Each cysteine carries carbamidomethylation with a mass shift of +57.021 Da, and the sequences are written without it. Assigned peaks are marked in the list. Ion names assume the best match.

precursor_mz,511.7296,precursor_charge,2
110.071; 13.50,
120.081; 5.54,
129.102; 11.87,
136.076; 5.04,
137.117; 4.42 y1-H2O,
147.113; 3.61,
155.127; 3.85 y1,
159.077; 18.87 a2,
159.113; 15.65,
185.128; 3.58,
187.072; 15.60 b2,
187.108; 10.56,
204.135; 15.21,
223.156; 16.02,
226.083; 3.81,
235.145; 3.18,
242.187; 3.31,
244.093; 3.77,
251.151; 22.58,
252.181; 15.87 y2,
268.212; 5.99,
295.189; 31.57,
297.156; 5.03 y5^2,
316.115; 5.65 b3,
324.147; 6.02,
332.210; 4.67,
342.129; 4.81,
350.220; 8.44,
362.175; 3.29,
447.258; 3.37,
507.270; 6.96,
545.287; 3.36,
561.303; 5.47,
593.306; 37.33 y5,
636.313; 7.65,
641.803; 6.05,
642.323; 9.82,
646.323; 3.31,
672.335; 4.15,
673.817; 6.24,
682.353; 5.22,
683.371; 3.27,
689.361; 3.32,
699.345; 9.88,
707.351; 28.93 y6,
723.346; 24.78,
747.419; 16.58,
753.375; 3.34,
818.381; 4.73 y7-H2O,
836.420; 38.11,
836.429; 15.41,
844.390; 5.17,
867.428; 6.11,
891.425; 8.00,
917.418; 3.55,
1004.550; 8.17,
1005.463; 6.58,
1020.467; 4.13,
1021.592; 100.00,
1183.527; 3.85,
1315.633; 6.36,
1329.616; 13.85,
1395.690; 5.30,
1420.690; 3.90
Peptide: DAENPDEPK[+8.0142]
Probability: 0.99
Molecular formula: C35[13C]6H63N9[15N]2O19
Theoretical neutral mass: 1021.4444 Da
Precursor mass error: +0.3 ppm
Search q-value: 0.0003
Species: Homo sapiens
Neutral mass: 1021.445 Da
Stretches of unproven order: D1-A2, P5-E7

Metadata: The sample under study is from Homo sapiens. Conditions of this sample: strain: Jurkat T cells with heavy-labelled Raji B cells; material: PD-1-OST affinity-purified complexes from cell lysate; extract: Strep-Tactin affinity purification. The protease here was trypsin. Note that the instrument was Orbitrap Fusion Lumos. Processing: isotope clusters collapsed and converted to charge 1; other peaks left as measured.